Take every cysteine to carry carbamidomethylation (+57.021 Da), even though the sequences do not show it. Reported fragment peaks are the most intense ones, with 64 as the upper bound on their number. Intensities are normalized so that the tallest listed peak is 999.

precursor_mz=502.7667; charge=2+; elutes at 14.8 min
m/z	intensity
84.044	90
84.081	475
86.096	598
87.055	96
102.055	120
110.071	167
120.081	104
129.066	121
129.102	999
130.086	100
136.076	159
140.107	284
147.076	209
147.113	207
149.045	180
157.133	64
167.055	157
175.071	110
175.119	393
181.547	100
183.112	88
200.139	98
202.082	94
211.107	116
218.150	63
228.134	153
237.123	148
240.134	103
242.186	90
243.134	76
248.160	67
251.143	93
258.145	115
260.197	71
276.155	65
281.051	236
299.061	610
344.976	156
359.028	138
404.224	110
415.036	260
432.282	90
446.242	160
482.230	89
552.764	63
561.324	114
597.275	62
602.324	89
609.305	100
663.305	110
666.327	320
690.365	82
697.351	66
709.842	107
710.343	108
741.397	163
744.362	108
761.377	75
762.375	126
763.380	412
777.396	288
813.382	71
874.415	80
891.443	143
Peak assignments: y1 147.113, y2 248.160, y3 432.282, y4 561.324, y5 690.365, y6 777.396, y7 891.443, b2 228.134, y1-H2O 129.102, y1-NH3 130.086, y7-NH3 874.415, b2-NH3 211.107, a2 200.139, imm E-H2O 84.044, imm K-NH3 84.081, imm L/I 86.096, imm N 87.055, imm E 102.055
Top hit: LNSEEK(prop)TK (confidence 90%)
PTMs: propionylation on K6; Molecular formula: C42H73N11O17; Theoretical neutral mass: 1003.5186 Da; Precursor mass error: +0.3 ppm; Matched intensity: 37%; Cleavages seen: 7 of 7; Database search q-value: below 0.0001; Source protein: Vacuole membrane protein 1 (VMP1, Q96GC9); Position in protein: 399-406

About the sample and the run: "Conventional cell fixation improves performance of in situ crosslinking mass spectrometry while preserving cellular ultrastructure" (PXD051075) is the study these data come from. Organisms in this study: Escherichia coli and Homo sapiens. Recorded for this sample: strain: A549; material: cells; treatment: 4% formaldehyde fixation; dose: 1 mM labeling reagent; time: 30 min labeling; medium: Ham's F-12K with 10% FBS. Digestion of the proteins employed trypsin. Which instrument and fragmentation? Orbitrap Eclipse and HCD.